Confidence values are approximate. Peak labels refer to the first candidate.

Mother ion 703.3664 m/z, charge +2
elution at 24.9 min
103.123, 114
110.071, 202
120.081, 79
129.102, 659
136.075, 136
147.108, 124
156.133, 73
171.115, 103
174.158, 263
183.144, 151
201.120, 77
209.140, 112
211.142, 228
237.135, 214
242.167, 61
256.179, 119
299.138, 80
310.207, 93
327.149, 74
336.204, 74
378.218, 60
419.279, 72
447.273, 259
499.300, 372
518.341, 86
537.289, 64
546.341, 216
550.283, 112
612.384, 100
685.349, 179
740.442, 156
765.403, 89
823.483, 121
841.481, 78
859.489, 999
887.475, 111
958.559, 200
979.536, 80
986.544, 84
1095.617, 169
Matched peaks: immonium Y 136.075; b2 171.115; y4 499.300; y5 612.384; y6 740.442; y7-CH4SO 823.483; y7 887.475; y8-CH4SO 986.544
Leading candidate: LGANYM(+15.99)QLPINR (confidence 0.90)
PTMs: oxidation on M6 | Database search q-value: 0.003 | Order not fixed by the main ion series: L1-G2, A3-Y5, P9-R12

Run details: Digestion protease: trypsin.